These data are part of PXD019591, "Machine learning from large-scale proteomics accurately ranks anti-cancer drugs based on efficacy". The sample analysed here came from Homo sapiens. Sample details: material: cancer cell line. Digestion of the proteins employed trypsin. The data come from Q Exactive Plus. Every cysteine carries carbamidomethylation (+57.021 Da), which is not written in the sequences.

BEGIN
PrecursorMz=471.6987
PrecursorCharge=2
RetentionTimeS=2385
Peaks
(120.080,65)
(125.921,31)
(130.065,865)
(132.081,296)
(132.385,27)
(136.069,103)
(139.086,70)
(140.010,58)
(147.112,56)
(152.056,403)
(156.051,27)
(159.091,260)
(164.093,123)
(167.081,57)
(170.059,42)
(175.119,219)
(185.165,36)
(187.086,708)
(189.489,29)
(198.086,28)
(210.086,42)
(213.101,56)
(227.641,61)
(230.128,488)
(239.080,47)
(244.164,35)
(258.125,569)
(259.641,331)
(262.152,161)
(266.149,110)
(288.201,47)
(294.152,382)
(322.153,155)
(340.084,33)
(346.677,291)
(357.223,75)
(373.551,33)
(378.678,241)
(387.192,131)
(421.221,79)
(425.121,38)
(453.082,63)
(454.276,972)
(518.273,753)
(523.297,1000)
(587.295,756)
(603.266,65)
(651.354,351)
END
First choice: AWS(+79.97)PVM(+15.99)R (confidence 0.99)
Theoretical neutral mass: 941.3830 Da | Precursor error: -0.2 ppm | Matched intensity: 49% | Bond coverage: 5 of 6 | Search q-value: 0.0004 | Protein: Rho GTPase-activating protein 45 (ARHGAP45, Q92619) | Taxon: Homo sapiens | Precursor neutral mass: 941.383 Da | Order not shown by the fragments: A1-W2
Annotation: W immonium at 159.09, y1 at 175.12, y4-CH4SO++ at 227.64, a2 at 230.13, b2 at 258.13, y4++ at 259.64, y5-H3PO4++ at 294.15, y2 at 322.15, y3-CH4SO at 357.22, y6-H3PO4++ at 387.19, y3 at 421.22, b3 at 425.12, y4-CH4SO at 454.28, y4 at 518.27, y5-H3PO4 at 587.30